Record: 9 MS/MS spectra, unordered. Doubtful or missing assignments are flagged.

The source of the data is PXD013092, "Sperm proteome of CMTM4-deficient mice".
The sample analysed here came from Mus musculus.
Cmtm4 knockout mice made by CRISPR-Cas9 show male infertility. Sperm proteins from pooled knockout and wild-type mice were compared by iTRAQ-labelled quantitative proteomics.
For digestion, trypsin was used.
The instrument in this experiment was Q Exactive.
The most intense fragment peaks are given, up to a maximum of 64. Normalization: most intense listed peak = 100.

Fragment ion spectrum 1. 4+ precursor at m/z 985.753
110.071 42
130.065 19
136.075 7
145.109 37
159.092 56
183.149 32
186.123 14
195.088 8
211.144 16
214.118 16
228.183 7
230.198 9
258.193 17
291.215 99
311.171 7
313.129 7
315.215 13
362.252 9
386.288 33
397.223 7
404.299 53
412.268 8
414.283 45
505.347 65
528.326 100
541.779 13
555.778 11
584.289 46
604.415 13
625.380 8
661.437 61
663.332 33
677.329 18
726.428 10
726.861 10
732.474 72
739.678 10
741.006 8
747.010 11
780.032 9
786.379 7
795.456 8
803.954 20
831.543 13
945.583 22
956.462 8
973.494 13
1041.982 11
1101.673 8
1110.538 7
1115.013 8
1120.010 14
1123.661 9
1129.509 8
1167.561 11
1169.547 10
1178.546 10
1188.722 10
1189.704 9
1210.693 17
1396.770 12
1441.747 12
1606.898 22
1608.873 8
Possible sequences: unknown

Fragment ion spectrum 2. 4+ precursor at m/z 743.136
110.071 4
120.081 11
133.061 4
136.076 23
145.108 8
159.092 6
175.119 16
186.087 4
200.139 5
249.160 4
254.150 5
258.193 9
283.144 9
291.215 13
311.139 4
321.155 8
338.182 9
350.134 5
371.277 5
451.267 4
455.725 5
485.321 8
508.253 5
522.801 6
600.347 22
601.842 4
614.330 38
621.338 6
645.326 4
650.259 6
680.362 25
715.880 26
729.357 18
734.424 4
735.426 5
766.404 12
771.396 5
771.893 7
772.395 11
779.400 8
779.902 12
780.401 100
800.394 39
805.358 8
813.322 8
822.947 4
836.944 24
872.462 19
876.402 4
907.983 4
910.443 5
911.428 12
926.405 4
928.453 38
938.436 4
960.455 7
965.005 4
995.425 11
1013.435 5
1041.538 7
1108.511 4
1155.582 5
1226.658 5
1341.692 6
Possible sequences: {"(+144.10)-LLNN(+0.98)GDK(+144.10)WEAEIAANIQADYLYR": "98%"}
Annotation:
110.071 4 none
120.081 11 none
133.061 4 none
136.076 23 immonium Y
145.108 8 intact tag
159.092 6 immonium W
175.119 16 y1
186.087 4 int. AN
200.139 5 none
249.160 4 none
254.150 5 none
258.193 9 b1
283.144 9 none
291.215 13 none
311.139 4 none
321.155 8 y2-NH3
338.182 9 y2
350.134 5 int. ADY
371.277 5 b2
451.267 4 y3
455.725 5 y7-H2O++
485.321 8 b3
508.253 5 none
522.801 6 b7++
600.347 22 b4
601.842 4 none
614.330 38 y4
621.338 6 none
645.326 4 none
650.259 6 none
680.362 25 b9++
715.880 26 b10++
729.357 18 y5
734.424 4 none
735.426 5 none
766.404 12 none
771.396 5 b11-H2O++
771.893 7 b11-NH3++
772.395 11 b6
779.400 8 none
779.902 12 none
780.401 100 b11++
800.394 39 y6
805.358 8 none
813.322 8 none
822.947 4 none
836.944 24 b12++
872.462 19 b13++
876.402 4 none
907.983 4 b14++
910.443 5 y7-H2O
911.428 12 y7-NH3
926.405 4 none
928.453 38 y7
938.436 4 none
960.455 7 none
965.005 4 b15++
995.425 11 none
1013.435 5 none
1041.538 7 y8
1108.511 4 none
1155.582 5 y9
1226.658 5 none
1341.692 6 none

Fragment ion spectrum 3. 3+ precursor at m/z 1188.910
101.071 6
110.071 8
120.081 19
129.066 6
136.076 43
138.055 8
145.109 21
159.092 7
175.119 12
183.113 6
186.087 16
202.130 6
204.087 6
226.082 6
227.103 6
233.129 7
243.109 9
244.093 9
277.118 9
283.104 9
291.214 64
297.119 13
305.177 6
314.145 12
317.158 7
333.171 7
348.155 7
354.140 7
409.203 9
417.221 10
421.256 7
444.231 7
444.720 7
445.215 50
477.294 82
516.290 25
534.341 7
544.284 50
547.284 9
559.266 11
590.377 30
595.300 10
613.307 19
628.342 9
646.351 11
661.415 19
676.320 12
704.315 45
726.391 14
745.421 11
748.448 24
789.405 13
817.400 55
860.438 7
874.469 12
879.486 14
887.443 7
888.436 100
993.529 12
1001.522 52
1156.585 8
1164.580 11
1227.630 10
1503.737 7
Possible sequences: {"(+144.10)-N(+0.98)GQVC(+57.02)LALYGDGAANQGQVFEAYNMSALWK(+144.10)": "95%"}
Annotation:
101.071 6 immonium Q
110.071 8 none
120.081 19 immonium F
129.066 6 int. GA
136.076 43 immonium Y
138.055 8 none
145.109 21 intact tag
159.092 7 immonium W
175.119 12 none
183.113 6 none
186.087 16 int. GQ
202.130 6 none
204.087 6 none
226.082 6 none
227.103 6 none
233.129 7 none
243.109 9 int. NQ
244.093 9 int. DGA
277.118 9 int. FE
283.104 9 none
291.214 64 y1
297.119 13 none
305.177 6 none
314.145 12 int. ANQ
317.158 7 b2
333.171 7 none
348.155 7 int. FEA
354.140 7 none
409.203 9 none
417.221 10 a3
421.256 7 none
444.231 7 none
444.720 7 none
445.215 50 b3
477.294 82 y2
516.290 25 a4
534.341 7 none
544.284 50 b4
547.284 9 none
559.266 11 none
590.377 30 y3
595.300 10 none
613.307 19 none
628.342 9 none
646.351 11 none
661.415 19 y4
676.320 12 a5
704.315 45 b5
726.391 14 none
745.421 11 none
748.448 24 y5
789.405 13 a6
817.400 55 b6
860.438 7 a7
874.469 12 none
879.486 14 y6
887.443 7 none
888.436 100 b7
993.529 12 y7
1001.522 52 b8
1156.585 8 y8
1164.580 11 b9
1227.630 10 y9
1503.737 7 y11

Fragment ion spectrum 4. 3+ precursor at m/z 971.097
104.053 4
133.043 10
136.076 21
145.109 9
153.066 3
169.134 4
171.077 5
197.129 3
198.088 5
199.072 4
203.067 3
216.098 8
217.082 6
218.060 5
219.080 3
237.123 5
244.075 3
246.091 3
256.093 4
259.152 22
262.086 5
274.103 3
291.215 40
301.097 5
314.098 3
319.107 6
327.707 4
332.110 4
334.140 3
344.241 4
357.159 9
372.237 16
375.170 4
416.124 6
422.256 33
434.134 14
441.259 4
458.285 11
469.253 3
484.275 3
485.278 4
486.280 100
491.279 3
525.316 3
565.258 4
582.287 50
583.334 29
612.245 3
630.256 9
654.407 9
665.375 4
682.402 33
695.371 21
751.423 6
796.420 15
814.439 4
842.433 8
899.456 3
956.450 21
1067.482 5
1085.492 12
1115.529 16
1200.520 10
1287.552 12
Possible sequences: {"(+144.10)-NLNPVC(+57.02)GTDMNTYSN(+0.98)EC(+57.02)TLC(+57.02)MK(+144.10)": "98%"}
Annotation:
104.053 4 immonium M
133.043 10 immonium C(cam)
136.076 21 immonium Y
145.109 9 intact tag
153.066 3 none
169.134 4 int. PV-CO
171.077 5 none
197.129 3 int. PV
198.088 5 int. NT-H2O
199.072 4 int. TD-H2O
203.067 3 int. SN(+0.98)
216.098 8 int. NT
217.082 6 int. TD
218.060 5 int. C(+57.02)G
219.080 3 none
237.123 5 none
244.075 3 int. C(+57.02)T-H2O
246.091 3 int. MN
256.093 4 int. GTD-H2O
259.152 22 b1
262.086 5 int. C(+57.02)T
274.103 3 int. GTD
291.215 40 y1
301.097 5 int. C(+57.02)GT-H2O
314.098 3 int. SN(+0.98)E-H2O
319.107 6 int. C(+57.02)GT
327.707 4 none
332.110 4 int. SN(+0.98)E
334.140 3 none
344.241 4 a2
357.159 9 int. PVC(+57.02)
372.237 16 b2
375.170 4 int. C(+57.02)TL
416.124 6 none
422.256 33 y2
434.134 14 int. C(+57.02)GTD
441.259 4 none
458.285 11 a3
469.253 3 b3-NH3
484.275 3 none
485.278 4 none
486.280 100 b3
491.279 3 none
525.316 3 none
565.258 4 y3-NH3
582.287 50 y3
583.334 29 b4
612.245 3 none
630.256 9 int. PVC(+57.02)GTD
654.407 9 a5
665.375 4 b5-NH3
682.402 33 b5
695.371 21 y4
751.423 6 none
796.420 15 y5
814.439 4 a6
842.433 8 b6
899.456 3 b7
956.450 21 y6
1067.482 5 y7-H2O
1085.492 12 y7
1115.529 16 b9
1200.520 10 y8
1287.552 12 y9

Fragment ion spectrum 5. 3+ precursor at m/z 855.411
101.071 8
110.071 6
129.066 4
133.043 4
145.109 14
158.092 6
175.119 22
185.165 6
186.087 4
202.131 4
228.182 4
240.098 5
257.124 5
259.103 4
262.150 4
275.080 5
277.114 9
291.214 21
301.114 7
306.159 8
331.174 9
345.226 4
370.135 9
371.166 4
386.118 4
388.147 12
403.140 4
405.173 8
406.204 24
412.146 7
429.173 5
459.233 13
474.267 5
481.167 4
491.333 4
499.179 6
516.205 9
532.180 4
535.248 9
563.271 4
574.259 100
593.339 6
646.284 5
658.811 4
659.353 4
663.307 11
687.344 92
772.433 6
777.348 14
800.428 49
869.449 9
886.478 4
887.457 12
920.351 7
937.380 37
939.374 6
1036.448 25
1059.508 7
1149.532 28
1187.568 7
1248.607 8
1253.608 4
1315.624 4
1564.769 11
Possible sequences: {"(+144.10)-GEQDLISN(+0.98)GQQVLVC(+57.02)NQEGSSR via the M+1 peak": "90%"}
Annotation:
101.071 8 immonium Q
110.071 6 none
129.066 4 none
133.043 4 immonium C(cam)
145.109 14 intact tag
158.092 6 y1-NH3
175.119 22 y1
185.165 6 none
186.087 4 int. GQ
202.131 4 b1
228.182 4 none
240.098 5 none
257.124 5 int. QQ
259.103 4 none
262.150 4 y2
275.080 5 int. C(+57.02)N
277.114 9 none
291.214 21 none
301.114 7 int. N(+0.98)GQ
306.159 8 none
331.174 9 b2
345.226 4 none
370.135 9 none
371.166 4 none
386.118 4 none
388.147 12 int. SN(+0.98)GQ
403.140 4 int. C(+57.02)NQ
405.173 8 none
406.204 24 y4
412.146 7 none
429.173 5 int. N(+0.98)GQQ
459.233 13 b3
474.267 5 none
481.167 4 none
491.333 4 none
499.179 6 none
516.205 9 none
532.180 4 int. C(+57.02)NQE
535.248 9 y5
563.271 4 none
574.259 100 b4
593.339 6 none
646.284 5 y6-NH3
658.811 4 none
659.353 4 a5
663.307 11 y6
687.344 92 b5
772.433 6 a6
777.348 14 y7
800.428 49 b6
869.449 9 b7-H2O
886.478 4 none
887.457 12 b7
920.351 7 y8-NH3
937.380 37 y8
939.374 6 none
1036.448 25 y9
1059.508 7 b9
1149.532 28 y10
1187.568 7 b10
1248.607 8 y11
1253.608 4 none
1315.624 4 b11
1564.769 11 none

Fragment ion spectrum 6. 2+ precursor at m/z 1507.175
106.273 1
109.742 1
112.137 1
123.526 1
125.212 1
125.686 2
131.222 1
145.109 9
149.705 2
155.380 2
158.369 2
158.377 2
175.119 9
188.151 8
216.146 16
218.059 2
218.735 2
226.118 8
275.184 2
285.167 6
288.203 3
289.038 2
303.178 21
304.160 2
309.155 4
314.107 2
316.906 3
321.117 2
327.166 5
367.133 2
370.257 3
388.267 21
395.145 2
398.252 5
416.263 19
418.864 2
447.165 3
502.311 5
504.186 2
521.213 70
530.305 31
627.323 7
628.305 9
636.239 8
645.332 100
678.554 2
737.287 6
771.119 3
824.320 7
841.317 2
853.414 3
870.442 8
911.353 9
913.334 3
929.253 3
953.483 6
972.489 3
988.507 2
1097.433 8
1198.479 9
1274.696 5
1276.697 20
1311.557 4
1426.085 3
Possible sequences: {"(+144.10)-ASLNDPQTVTC(+57.02)QENLTWSSTN(+0.98)GC(+57.02)ER": "99%"}
Annotation:
106.273 1 none
109.742 1 none
112.137 1 none
123.526 1 none
125.212 1 none
125.686 2 none
131.222 1 none
145.109 9 intact tag
149.705 2 none
155.380 2 none
158.369 2 none
158.377 2 none
175.119 9 y1
188.151 8 a1
216.146 16 b1
218.059 2 int. GC(+57.02)
218.735 2 none
226.118 8 int. PQ
275.184 2 a2
285.167 6 b2-H2O
288.203 3 none
289.038 2 none
303.178 21 b2
304.160 2 y2
309.155 4 int. PQT-H2O
314.107 2 none
316.906 3 none
321.117 2 none
327.166 5 int. PQT
367.133 2 none
370.257 3 none
388.267 21 a3
395.145 2 none
398.252 5 b3-H2O
416.263 19 b3
418.864 2 none
447.165 3 y3-NH3
502.311 5 a4
504.186 2 y4-NH3
521.213 70 y4
530.305 31 b4
627.323 7 b5-H2O
628.305 9 b5-NH3
636.239 8 y5
645.332 100 b5
678.554 2 none
737.287 6 y6
771.119 3 none
824.320 7 y7
841.317 2 none
853.414 3 b7-NH3
870.442 8 b7
911.353 9 y8
913.334 3 none
929.253 3 none
953.483 6 b8-H2O
972.489 3 none
988.507 2 none
1097.433 8 y9
1198.479 9 y10
1274.696 5 none
1276.697 20 none
1311.557 4 y11
1426.085 3 none

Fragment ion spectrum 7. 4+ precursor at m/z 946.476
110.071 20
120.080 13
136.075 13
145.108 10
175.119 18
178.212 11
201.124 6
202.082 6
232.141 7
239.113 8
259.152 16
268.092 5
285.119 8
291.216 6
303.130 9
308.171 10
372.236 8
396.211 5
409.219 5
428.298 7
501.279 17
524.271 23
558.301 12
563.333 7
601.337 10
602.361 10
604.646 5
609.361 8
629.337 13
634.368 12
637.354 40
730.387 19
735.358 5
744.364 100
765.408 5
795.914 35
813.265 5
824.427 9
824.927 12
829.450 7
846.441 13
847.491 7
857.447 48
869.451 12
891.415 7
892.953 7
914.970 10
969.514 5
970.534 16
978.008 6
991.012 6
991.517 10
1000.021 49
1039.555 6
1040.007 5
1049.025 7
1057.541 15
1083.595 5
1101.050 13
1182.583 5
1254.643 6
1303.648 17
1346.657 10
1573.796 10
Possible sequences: {"(+144.10)-NLEGADILSNTFYSN(+0.98)GLHTPYETTIRPTASQAR": "99%"}
Annotation:
110.071 20 immonium H
120.080 13 immonium F
136.075 13 immonium Y
145.108 10 intact tag
175.119 18 y1
178.212 11 none
201.124 6 int. LS
202.082 6 int. SN
232.141 7 none
239.113 8 int. HT
259.152 16 b1
268.092 5 none
285.119 8 int. SNT-H2O
291.216 6 none
303.130 9 int. SNT
308.171 10 int. GLH
372.236 8 b2
396.211 5 none
409.219 5 int. GLHT
428.298 7 none
501.279 17 b3
524.271 23 none
558.301 12 b4
563.333 7 none
601.337 10 y11++
602.361 10 none
604.646 5 none
609.361 8 none
629.337 13 b5
634.368 12 none
637.354 40 none
730.387 19 y7
735.358 5 none
744.364 100 b6
765.408 5 none
795.914 35 y14++
813.265 5 none
824.427 9 none
824.927 12 none
829.450 7 a7
846.441 13 y15++
847.491 7 none
857.447 48 b7
869.451 12 y8-NH3
891.415 7 none
892.953 7 none
914.970 10 y16++
969.514 5 none
970.534 16 b8
978.008 6 none
991.012 6 y18-H2O++
991.517 10 y18-NH3++
1000.021 49 y18++
1039.555 6 b9-H2O
1040.007 5 none
1049.025 7 y19-NH3++
1057.541 15 y19++
1083.595 5 y10-NH3
1101.050 13 y20++
1182.583 5 y21++
1254.643 6 b11-H2O
1303.648 17 none
1346.657 10 none
1573.796 10 y14-NH3

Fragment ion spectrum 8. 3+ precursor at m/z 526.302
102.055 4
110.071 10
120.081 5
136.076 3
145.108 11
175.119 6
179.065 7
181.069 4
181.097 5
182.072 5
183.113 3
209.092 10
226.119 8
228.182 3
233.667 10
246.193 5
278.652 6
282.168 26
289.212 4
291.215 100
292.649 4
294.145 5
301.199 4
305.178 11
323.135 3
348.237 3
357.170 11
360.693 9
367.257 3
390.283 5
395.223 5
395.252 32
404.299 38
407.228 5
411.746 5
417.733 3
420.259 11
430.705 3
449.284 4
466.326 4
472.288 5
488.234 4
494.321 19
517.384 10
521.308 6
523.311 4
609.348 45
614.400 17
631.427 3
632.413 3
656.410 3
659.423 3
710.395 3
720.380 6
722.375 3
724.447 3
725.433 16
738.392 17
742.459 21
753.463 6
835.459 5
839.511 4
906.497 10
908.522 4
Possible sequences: {"(+144.10)-HLVDEPQN(-17.03)LIK(+144.10)": "40%", "(+144.10)-HLVDEPQ(-17.03)NLIK(+144.10)": "35%", "another sequence or form": "25%"}
The doubt is over which residue is modified.
Annotation (top candidate):
102.055 4 immonium E
110.071 10 immonium H
120.081 5 none
136.076 3 none
145.108 11 intact tag
175.119 6 none
179.065 7 none
181.069 4 none
181.097 5 none
182.072 5 none
183.113 3 none
209.092 10 none
226.119 8 int. PQ
228.182 3 none
233.667 10 none
246.193 5 none
278.652 6 none
282.168 26 b1
289.212 4 none
291.215 100 y1
292.649 4 none
294.145 5 none
301.199 4 none
305.178 11 b4++
323.135 3 int. PQN(-17.03)
348.237 3 none
357.170 11 none
360.693 9 b5-H2O++
367.257 3 a2
390.283 5 none
395.223 5 none
395.252 32 b2
404.299 38 y2
407.228 5 none
411.746 5 y6-NH3++
417.733 3 none
420.259 11 y6++
430.705 3 none
449.284 4 none
466.326 4 a3
472.288 5 none
488.234 4 none
494.321 19 b3
517.384 10 y3
521.308 6 none
523.311 4 none
609.348 45 b4
614.400 17 y4
631.427 3 none
632.413 3 none
656.410 3 none
659.423 3 none
710.395 3 a5
720.380 6 b5-H2O
722.375 3 none
724.447 3 none
725.433 16 y5-NH3
738.392 17 b5
742.459 21 y5
753.463 6 none
835.459 5 none
839.511 4 y6
906.497 10 none
908.522 4 none

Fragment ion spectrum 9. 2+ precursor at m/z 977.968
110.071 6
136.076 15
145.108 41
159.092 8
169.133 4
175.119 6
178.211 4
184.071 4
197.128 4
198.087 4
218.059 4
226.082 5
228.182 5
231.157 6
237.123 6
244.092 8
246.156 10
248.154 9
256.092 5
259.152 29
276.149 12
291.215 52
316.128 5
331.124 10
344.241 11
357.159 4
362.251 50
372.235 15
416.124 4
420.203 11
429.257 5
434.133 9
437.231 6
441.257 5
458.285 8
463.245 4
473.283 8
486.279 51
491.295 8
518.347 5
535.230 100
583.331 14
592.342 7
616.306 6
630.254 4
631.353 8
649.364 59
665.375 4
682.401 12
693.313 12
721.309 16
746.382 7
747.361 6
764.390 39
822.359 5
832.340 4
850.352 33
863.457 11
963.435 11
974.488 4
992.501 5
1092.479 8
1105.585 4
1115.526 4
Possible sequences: {"(+144.10)-MSGDWELEVN(+0.98)GTEAK(+144.10)": "99%"}
Annotation:
110.071 6 none
136.076 15 none
145.108 41 intact tag
159.092 8 immonium W
169.133 4 none
175.119 6 none
178.211 4 none
184.071 4 none
197.128 4 none
198.087 4 none
218.059 4 none
226.082 5 none
228.182 5 none
231.157 6 none
237.123 6 none
244.092 8 none
246.156 10 none
248.154 9 a1
256.092 5 none
259.152 29 none
276.149 12 b1
291.215 52 y1
316.128 5 int. WE
331.124 10 none
344.241 11 y2-H2O
357.159 4 none
362.251 50 y2
372.235 15 none
416.124 4 none
420.203 11 b3
429.257 5 none
434.133 9 none
437.231 6 none
441.257 5 none
458.285 8 none
463.245 4 none
473.283 8 y3-H2O
486.279 51 none
491.295 8 y3
518.347 5 none
535.230 100 b4
583.331 14 none
592.342 7 y4
616.306 6 none
630.254 4 none
631.353 8 y5-H2O
649.364 59 y5
665.375 4 none
682.401 12 none
693.313 12 a5
721.309 16 b5
746.382 7 y6-H2O
747.361 6 y6-NH3
764.390 39 y6
822.359 5 a6
832.340 4 b6-H2O
850.352 33 b6
863.457 11 y7
963.435 11 b7
974.488 4 y8-H2O
992.501 5 y8
1092.479 8 b8
1105.585 4 y9
1115.526 4 none